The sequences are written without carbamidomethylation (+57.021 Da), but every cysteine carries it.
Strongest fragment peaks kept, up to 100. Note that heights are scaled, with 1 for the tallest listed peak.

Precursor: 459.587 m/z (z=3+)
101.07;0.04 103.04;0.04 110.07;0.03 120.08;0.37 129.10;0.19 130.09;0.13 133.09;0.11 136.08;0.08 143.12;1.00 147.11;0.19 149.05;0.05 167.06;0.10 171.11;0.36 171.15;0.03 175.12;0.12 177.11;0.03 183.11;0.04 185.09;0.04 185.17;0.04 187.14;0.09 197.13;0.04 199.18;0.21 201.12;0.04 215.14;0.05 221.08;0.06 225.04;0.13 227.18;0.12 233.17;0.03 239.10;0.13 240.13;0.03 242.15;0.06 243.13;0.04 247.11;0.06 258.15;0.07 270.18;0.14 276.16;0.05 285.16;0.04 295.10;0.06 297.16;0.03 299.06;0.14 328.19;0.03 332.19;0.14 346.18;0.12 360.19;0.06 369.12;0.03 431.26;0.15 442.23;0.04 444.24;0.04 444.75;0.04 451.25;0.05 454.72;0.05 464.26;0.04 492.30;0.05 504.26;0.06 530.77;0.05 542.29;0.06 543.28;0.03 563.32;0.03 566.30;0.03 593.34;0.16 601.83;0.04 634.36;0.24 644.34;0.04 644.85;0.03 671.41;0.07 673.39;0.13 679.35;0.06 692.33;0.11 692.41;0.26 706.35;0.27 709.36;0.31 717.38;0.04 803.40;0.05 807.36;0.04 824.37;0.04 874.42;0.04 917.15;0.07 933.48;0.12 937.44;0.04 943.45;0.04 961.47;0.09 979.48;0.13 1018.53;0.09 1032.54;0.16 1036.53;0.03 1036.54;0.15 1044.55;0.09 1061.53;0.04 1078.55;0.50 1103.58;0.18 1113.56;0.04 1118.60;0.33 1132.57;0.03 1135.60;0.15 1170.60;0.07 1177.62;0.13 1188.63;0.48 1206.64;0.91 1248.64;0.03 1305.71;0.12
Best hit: AVAVVIDPIQSVK with a calcium ion in place of two protons (+37.947 Da) (unlocalised)
Confidence: very likely, 90%
Competing matches: nothing close
Protein: MPN domain-containing protein (SMACR_01502, A0A8S8ZL55); Measured neutral mass: 1375.739 Da
Peak identities:
- 143.12: a_2+
- 1206.64: y_11+
- 1188.63: y_11-H2O+
- 171.11: b_2+
- 706.35: b_7+
- 129.10: y_1-H2O+
- 147.11: y_1+
- 1135.60: y_10+
- 270.18: internal VAV
- 130.09: y_1-NH3+
- 1305.71: y_12+
- 1044.55: b_10+
- 1018.53: y_9-H2O+
- 671.41: y_6+
- 242.15: b_3+
- 803.40: b_8+
- 1113.56: b_11-H2O+
- 807.36: y_7-NH3+
- 101.07: imm. Q
- 1036.53: y_9+

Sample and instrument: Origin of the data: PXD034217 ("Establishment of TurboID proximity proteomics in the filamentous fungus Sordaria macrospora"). Sample from Sordaria macrospora. Sample details: material: mycelium; medium: Sordaria Westergaard's medium with 50 nM biotin and 40 mg/L arginine; time: 4 days growth; treatment: biotin boost 10 µM, 30 min; extract: biotin affinity purification (Strep-Tactin). Protease used: trypsin. Mass spectrometer: Q Exactive HF. Fragments with a clear isotope pattern were recalculated as singly charged ions.